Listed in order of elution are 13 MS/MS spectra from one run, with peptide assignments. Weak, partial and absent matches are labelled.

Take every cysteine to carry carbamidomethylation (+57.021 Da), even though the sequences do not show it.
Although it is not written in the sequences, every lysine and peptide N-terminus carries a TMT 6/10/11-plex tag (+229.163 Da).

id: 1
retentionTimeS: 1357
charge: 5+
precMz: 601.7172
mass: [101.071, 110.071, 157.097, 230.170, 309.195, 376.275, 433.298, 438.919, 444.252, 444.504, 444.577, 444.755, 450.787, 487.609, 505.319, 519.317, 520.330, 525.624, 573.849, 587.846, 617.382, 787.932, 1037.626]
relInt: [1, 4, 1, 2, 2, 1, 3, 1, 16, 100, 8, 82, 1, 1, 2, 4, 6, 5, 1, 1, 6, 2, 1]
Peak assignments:
376.28  y1 +K
433.30  y2 +G
520.33  y3 +S
617.38  y4 +P
309.20  y4(2+)
450.79  b5(2+)
1037.63  b6 +H
519.32  b6(2+)
587.85  b7(2+) +H
487.61  b10(3+) +GTQ
787.93  b11(2+) +N
525.62  b11(3+)
101.07  immonium Q
110.07  immonium H
230.17  intact tag
Peptide call: KGGQAHHGTQNPSQDQGNSPSGK, 90%
Chemical formula: C116[13C]12H205N38[15N]3O42
Theoretical neutral mass: 3003.5479 Da
Intensity explained: 16%
Backbone bonds with an ion: 9 of 22
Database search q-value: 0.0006
Protein match: Semenogelin-2 (SEMG2, Q02383)
Species: Homo sapiens

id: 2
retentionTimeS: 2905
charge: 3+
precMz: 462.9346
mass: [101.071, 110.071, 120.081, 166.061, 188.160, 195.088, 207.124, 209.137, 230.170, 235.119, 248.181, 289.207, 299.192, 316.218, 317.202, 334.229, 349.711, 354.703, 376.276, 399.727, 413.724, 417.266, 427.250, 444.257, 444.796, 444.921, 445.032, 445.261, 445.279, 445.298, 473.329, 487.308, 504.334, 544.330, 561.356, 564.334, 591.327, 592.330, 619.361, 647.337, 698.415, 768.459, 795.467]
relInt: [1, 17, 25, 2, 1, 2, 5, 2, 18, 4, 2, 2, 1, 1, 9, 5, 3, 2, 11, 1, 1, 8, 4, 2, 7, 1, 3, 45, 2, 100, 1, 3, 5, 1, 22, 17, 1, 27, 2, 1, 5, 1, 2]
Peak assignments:
376.28  y1 +K
504.33  y2 +Q
561.36  y3 +G
698.42  y4 +H
349.71  y4(2+)
795.47  y5 +P
317.20  b1 +S
445.26  b2 +Q
592.33  b3 +F
413.72  b5(2+) +PH
487.31  y2-17
544.33  y3-17
427.25  b2-18
289.21  a1
417.27  a2
564.33  a3
195.09  internal HG
207.12  internal PH-28
235.12  internal PH
101.07  immonium Q
110.07  immonium H
120.08  immonium F
230.17  intact tag
Peptide call: SQFPHGQK, 99%
Chemical formula: C57[13C]8H101N15[15N]2O16
Theoretical neutral mass: 1385.7821 Da
Intensity explained: 63%
Backbone bonds with an ion: 7 of 7
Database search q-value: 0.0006

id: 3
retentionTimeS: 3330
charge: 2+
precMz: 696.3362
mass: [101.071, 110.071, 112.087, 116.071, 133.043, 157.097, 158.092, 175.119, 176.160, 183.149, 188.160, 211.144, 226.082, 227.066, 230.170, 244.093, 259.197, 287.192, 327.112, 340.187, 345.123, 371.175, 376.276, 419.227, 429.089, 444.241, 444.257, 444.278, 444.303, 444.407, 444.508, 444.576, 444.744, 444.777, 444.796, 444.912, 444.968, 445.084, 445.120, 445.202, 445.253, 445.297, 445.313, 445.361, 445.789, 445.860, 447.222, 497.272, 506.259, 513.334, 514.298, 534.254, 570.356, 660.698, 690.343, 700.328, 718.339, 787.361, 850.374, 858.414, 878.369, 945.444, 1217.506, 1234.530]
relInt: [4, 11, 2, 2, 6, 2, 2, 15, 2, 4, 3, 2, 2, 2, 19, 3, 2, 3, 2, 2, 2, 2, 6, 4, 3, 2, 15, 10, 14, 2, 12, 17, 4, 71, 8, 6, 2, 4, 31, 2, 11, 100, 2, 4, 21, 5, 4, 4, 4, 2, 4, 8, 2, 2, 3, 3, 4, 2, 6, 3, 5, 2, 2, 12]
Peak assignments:
175.12  y1 +R
514.30  y4 +PLE
858.41  y7 +PSC
945.44  y8 +S
287.19  b1 +G
447.22  b2 +C
534.25  b3 +S
718.34  b5 +PS
878.37  b6 +C
158.09  y1-17
497.27  y4-17
700.33  b5-18
259.20  a1
419.23  a2
506.26  a3
690.34  a5
850.37  a6
112.09  immonium R-17
133.04  immonium C(cam)
230.17  intact tag
Peptide call: GCSPSCPLER, 85%
Chemical formula: C53[13C]4H95N16[15N]O19S2
Theoretical neutral mass: 1390.6536 Da
Intensity explained: 20%
Backbone bonds with an ion: 6 of 9
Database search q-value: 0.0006
Protein match: Prostatic acid phosphatase (ACP3, P15309)
Species: Homo sapiens

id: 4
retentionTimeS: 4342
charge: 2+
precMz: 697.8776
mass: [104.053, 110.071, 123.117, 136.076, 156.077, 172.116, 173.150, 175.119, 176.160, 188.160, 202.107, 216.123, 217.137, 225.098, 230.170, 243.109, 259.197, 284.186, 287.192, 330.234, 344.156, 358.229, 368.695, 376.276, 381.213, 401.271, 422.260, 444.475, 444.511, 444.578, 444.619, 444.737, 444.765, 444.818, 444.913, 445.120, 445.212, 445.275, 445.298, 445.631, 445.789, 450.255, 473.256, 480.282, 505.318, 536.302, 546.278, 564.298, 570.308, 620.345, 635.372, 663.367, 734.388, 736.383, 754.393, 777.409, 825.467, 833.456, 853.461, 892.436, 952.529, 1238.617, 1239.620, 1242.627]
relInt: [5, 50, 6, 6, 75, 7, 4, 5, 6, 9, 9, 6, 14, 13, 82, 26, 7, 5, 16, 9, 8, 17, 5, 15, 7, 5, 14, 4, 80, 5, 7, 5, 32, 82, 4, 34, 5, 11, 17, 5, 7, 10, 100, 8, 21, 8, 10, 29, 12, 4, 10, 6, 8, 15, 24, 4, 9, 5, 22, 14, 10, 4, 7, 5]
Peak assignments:
156.08  y1 +H
243.11  y2 +S
344.16  y3 +T
358.23  b1 +Q
473.26  b2 +D
570.31  b3 +P
754.39  b5 +PS
853.46  b6 +V
952.53  b7 +V
225.10  y2-18
736.38  b5-18
330.23  a1
825.47  a6
381.21  internal PPSV
480.28  internal PPSVV
110.07  immonium H
230.17  intact tag
Peptide call: QDPPSVVVTSH, 99%
Chemical formula: C58[13C]4H100N15[15N]O20
Theoretical neutral mass: 1393.7404 Da
Intensity explained: 45%
Backbone bonds with an ion: 9 of 10
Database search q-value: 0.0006
Protein match: Zinc-alpha-2-glycoprotein (AZGP1, P25311)
Species: Homo sapiens

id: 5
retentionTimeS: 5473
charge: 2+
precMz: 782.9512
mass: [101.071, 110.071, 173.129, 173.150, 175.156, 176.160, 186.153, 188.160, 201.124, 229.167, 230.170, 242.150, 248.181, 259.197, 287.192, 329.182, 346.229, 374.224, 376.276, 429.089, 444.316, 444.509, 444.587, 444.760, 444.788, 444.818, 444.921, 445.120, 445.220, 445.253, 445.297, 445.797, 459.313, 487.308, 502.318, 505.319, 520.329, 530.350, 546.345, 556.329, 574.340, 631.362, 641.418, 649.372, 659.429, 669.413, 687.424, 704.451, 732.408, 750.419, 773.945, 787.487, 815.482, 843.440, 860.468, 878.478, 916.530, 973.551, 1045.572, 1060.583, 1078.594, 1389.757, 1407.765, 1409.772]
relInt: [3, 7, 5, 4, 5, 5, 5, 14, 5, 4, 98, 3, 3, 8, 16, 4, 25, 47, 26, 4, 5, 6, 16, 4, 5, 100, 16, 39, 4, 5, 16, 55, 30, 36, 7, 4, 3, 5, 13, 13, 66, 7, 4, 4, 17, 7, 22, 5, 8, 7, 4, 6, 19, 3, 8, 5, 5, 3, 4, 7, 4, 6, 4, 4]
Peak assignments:
376.28  y1 +K
704.45  y4 +VQT
1078.59  y8
287.19  b1 +G
487.31  b3 +VT
687.42  y4-17
1060.58  y8-18
843.44  b7-18
259.20  a1
459.31  a3
773.95  p-18(2+)
101.07  immonium Q
230.17  intact tag
Peptide call: GVTTASDVQTK, 30%

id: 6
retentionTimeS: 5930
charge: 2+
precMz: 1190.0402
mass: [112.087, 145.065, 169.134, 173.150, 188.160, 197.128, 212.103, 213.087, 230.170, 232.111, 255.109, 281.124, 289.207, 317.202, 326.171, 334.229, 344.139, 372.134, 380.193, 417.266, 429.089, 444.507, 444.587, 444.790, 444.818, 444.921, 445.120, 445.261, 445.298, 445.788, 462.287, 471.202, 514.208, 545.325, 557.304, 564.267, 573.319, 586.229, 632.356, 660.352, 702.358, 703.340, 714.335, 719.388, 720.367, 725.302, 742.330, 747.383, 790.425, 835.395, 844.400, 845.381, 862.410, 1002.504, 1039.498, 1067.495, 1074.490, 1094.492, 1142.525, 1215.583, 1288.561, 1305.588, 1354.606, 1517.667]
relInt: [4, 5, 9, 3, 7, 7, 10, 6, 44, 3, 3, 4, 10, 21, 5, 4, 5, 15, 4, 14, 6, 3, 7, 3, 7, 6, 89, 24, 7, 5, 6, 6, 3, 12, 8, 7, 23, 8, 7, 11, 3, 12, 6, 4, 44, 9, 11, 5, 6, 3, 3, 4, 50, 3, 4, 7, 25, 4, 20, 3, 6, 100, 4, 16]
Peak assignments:
564.27  y5
720.37  y6 +R
835.40  y7 +D
1094.49  y9 +CV
1305.59  y11 +PN
1517.67  y13 +PD
317.20  b1 +S
445.26  b2 +Q
573.32  b3 +Q
660.35  b4 +S
747.38  b5 +S
862.41  b6 +D
1074.49  b8 +PD
702.36  y6-18
703.34  y6-17
1288.56  y11-17
844.40  b6-18
845.38  b6-17
289.21  a1
417.27  a2
545.33  a3
632.36  a4
719.39  a5
169.13  internal PV-28
197.13  internal PV
212.10  internal PN
213.09  internal DP
326.17  internal PVE
372.13  internal PNC
471.20  internal PNCV
586.23  internal PNCVD
742.33  internal PNCVDR
112.09  immonium R-17
230.17  intact tag
Peptide call: SQQSSDPDPNCVDRPVEGY, 99%
Chemical formula: C95[13C]4H152N27[15N]O38S
Theoretical neutral mass: 2378.0648 Da
Intensity explained: 68%
Backbone bonds with an ion: 11 of 18
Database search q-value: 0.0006
Protein match: Lactotransferrin (LTF, P02788)
Species: Homo sapiens

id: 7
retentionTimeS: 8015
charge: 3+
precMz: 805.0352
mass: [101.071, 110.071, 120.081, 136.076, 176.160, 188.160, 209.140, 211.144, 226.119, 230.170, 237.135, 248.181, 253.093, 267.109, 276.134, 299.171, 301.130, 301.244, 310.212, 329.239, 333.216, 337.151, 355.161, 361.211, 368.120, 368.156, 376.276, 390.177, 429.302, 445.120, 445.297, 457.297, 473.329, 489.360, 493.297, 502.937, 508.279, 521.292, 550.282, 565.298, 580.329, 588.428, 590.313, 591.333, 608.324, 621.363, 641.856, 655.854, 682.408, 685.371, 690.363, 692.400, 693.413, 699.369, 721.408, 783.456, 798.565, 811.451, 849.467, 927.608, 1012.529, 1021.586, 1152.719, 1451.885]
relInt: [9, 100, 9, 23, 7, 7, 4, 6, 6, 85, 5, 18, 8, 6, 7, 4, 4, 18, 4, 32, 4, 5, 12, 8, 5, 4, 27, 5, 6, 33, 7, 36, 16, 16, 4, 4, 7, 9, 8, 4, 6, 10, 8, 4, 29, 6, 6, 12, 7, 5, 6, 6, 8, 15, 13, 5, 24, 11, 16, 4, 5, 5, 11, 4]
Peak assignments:
521.29  b3 +GSF
608.32  b4 +S
721.41  b5 +I
849.47  b6 +Q
1012.53  b7 +Y
590.31  b4-18
493.30  a3
580.33  a4
693.41  a5
368.12  internal DHD
101.07  immonium Q
110.07  immonium H
120.08  immonium F
136.08  immonium Y
230.17  intact tag
Peptide call: GSFSIQYTYHVDANDHDQS, 70%

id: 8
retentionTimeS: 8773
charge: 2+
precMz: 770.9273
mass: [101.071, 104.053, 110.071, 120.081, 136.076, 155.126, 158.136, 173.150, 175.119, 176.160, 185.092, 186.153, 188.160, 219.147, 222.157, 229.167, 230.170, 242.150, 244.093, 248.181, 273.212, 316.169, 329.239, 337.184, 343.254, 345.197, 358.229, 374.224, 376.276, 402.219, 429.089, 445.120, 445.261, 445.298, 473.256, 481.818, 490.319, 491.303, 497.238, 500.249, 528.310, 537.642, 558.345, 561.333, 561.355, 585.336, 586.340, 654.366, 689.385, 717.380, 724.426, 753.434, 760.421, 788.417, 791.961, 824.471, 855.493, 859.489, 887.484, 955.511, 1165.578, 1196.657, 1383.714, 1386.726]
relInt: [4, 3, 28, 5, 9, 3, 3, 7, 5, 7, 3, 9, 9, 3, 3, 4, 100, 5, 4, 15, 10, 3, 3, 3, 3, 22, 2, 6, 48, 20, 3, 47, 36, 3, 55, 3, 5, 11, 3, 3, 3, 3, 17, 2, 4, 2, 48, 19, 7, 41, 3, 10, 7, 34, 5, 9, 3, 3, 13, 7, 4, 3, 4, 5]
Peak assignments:
376.28  y1 +K
491.30  y2 +D
654.37  y3 +Y
753.43  y4 +V
824.47  y5 +A
955.51  y6 +M
1196.66  y9 +GAL
345.20  b1 +D
402.22  b2 +G
473.26  b3 +A
586.34  b4 +L
717.38  b5 +M
788.42  b6 +A
887.48  b7 +V
1165.58  b9 +YD
374.22  a2
445.26  a3
558.35  a4
689.39  a5
760.42  a6
859.49  a7
242.15  internal GAL
316.17  internal ALM
104.05  immonium M
136.08  immonium Y
230.17  intact tag
Peptide call: DGALMAVYDK, 99%
Chemical formula: C63[13C]8H115N13[15N]2O20S
Theoretical neutral mass: 1539.8373 Da
Intensity explained: 70%
Backbone bonds with an ion: 9 of 9
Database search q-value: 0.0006
Protein match: Mucin-6 (MUC6, Q6W4X9)
Species: Homo sapiens

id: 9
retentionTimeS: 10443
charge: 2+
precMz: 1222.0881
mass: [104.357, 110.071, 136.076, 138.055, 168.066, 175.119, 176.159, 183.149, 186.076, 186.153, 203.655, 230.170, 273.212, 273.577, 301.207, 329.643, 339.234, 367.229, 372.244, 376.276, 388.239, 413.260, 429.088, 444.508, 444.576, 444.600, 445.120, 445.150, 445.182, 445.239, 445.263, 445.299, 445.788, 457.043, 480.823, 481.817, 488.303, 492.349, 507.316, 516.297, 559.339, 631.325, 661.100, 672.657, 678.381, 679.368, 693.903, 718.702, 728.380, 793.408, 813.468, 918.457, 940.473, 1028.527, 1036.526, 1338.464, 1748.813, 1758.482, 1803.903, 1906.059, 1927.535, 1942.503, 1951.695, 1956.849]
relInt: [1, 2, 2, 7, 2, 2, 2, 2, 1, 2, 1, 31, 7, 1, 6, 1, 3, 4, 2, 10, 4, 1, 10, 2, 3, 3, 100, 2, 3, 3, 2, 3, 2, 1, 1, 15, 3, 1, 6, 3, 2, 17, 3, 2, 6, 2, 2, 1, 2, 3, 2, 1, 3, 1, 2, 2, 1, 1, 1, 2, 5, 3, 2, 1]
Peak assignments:
376.28  y1 +K
507.32  y2 +M
678.38  y4 +GN
793.41  y5 +N(deam)
940.47  y6 +F
301.21  b1 +A
388.24  b2 +S
516.30  b3 +Q
631.33  b4 +D
728.38  b5 +P
273.21  a1
488.30  a3
230.17  intact tag
Peptide call: ASQDPLCGLCGNFN(deam)GNMK as its M+1 isotope, 80%

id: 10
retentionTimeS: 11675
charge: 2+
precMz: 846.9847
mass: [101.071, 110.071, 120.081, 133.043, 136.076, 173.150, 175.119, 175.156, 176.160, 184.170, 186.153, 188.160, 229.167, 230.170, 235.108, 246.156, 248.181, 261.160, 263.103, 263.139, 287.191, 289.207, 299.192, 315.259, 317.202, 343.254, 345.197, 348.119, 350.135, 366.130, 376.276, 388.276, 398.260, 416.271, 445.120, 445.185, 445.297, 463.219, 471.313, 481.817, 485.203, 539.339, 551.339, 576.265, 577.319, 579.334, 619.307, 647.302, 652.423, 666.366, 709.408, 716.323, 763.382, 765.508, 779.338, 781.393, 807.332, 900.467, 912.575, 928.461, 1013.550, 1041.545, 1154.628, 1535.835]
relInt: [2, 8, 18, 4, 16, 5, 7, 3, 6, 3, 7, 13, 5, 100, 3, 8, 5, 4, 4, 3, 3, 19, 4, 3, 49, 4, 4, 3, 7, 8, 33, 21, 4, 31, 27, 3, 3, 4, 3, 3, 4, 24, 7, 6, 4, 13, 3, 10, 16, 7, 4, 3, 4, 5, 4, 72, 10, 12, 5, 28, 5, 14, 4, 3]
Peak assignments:
376.28  y1 +K
539.34  y2 +Y
652.42  y3 +L
765.51  y4 +L
912.58  y5 +F
317.20  b1 +S
416.27  b2 +V
579.33  b3 +Y
666.37  b4 +S
781.39  b5 +D
928.46  b6 +F
1041.55  b7 +L
1154.63  b8 +L
398.26  b2-18
763.38  b5-18
289.21  a1
388.28  a2
551.34  a3
900.47  a6
1013.55  a7
235.11  internal DF-28
261.16  internal FL
263.10  internal DF
263.14  internal VY
348.12  internal YSD-18
350.14  internal SDF
366.13  internal YSD
463.22  internal SDFL
120.08  immonium F
136.08  immonium Y
230.17  intact tag
Peptide call: SVYSDFLLYK, 99%
Chemical formula: C76[13C]8H127N13[15N]2O21
Theoretical neutral mass: 1691.9540 Da
Intensity explained: 75%
Backbone bonds with an ion: 9 of 9
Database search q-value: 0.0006
Protein match: Cathepsin B (CTSB, P07858)
Species: Homo sapiens

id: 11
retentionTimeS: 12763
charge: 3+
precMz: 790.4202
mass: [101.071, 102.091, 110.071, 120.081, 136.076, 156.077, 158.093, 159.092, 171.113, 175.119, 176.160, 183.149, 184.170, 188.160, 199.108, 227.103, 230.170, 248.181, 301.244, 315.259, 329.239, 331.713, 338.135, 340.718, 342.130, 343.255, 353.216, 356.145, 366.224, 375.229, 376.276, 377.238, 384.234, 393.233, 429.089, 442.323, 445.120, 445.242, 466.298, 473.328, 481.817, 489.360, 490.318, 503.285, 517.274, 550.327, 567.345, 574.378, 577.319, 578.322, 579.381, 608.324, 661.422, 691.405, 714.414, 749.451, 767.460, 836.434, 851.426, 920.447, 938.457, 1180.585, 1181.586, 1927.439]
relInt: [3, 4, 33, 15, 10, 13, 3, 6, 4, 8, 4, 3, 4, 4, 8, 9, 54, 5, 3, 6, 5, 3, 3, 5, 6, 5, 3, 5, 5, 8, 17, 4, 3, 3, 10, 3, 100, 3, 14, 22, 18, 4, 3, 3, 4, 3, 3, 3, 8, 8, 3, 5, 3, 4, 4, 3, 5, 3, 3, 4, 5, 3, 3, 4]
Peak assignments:
376.28  y1 +K
473.33  y2 +P
574.38  y3 +T
393.23  b1 +Y
608.32  b4 +ASG
851.43  b6 +WG
938.46  b7 +S
1180.59  b9 +IE
920.45  b7-18
120.08  immonium F
136.08  immonium Y
159.09  immonium W
230.17  intact tag
1181.59  b9 13C
Peptide call: YASGWGSIEPEEFLTPK, 99%
Chemical formula: C105[13C]8H167N21[15N]2O32
Theoretical neutral mass: 2368.2357 Da
Intensity explained: 29%
Backbone bonds with an ion: 8 of 16
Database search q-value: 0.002
Protein match: Prostate-specific antigen (KLK3, P07288)
Species: Homo sapiens

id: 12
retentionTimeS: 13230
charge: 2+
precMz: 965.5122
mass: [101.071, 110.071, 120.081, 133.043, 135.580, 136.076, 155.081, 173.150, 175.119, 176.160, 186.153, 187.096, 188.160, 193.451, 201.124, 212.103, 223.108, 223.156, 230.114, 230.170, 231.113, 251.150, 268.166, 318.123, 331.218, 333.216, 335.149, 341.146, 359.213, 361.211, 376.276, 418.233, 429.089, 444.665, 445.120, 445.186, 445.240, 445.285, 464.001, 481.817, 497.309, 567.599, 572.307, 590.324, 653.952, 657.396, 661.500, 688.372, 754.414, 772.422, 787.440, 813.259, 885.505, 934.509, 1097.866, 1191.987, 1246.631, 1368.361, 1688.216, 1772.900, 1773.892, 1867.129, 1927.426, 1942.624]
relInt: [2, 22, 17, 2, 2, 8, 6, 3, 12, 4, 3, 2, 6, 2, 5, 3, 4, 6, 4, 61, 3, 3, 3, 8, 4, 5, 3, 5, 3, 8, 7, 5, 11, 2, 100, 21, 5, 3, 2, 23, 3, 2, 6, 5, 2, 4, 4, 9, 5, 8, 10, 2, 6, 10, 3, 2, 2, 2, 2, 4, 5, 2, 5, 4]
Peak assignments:
175.12  y1 +R
335.15  y2 +C
361.21  b1 +M
418.23  b2 +G
572.31  b4 +PG
772.42  b6 +LS
885.51  b7 +L
318.12  y2-17
754.41  b6-18
333.22  a1
120.08  immonium F
133.04  immonium C(cam)
136.08  immonium Y
230.17  intact tag
Peptide call: MGPGLSLISYTFVCR, 99%
Chemical formula: C84[13C]4H141N20[15N]O23S2
Theoretical neutral mass: 1929.0055 Da
Intensity explained: 30%
Backbone bonds with an ion: 7 of 14
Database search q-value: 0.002
Protein match: CD177 antigen (CD177, Q8N6Q3)
Species: Homo sapiens

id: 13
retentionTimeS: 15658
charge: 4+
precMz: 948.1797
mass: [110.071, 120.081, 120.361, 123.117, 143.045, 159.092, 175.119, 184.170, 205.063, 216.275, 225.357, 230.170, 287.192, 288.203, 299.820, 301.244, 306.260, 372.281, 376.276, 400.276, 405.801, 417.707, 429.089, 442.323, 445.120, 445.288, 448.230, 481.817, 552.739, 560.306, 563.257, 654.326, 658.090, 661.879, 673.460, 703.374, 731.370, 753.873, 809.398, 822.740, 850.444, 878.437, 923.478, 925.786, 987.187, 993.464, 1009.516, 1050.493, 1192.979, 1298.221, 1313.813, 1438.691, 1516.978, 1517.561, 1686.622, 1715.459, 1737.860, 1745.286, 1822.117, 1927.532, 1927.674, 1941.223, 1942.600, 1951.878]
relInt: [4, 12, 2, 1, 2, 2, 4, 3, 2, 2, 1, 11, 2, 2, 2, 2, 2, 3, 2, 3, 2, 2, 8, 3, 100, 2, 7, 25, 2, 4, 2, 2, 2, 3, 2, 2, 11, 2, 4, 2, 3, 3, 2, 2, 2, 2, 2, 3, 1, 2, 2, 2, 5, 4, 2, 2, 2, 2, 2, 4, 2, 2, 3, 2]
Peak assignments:
175.12  y1 +R
448.23  y3 +SW
563.26  y4 +D
809.40  y6 +FV
1009.52  y8 +SL
1438.69  y13
287.19  b1 +G
400.28  b2 +L
560.31  b3 +C
731.37  b5 +GN
878.44  b6 +F
993.46  b7 +N(deam)
1050.49  b8 +G
372.28  a2
703.37  a5
850.44  a6
120.08  immonium F
159.09  immonium W
230.17  intact tag
Peptide call: GLCGNFN(deam)GDTTDDFTTSM(ox)GIAEGTASLFVDSWR as its M+1 isotope, 90%
Chemical formula: C159[13C]4H243N40[15N]O59S2
Theoretical neutral mass: 3787.6821 Da
Intensity explained: 27%
Backbone bonds with an ion: 13 of 32
Protein match: Mucin-6 (MUC6, Q6W4X9)
Species: Homo sapiens

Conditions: Sample origin: Homo sapiens. The sample: material: seminal plasma. Peptides were produced with trypsin as the protease. The fragmentation method was HCD, and the measurements were made on LTQ Orbitrap Velos.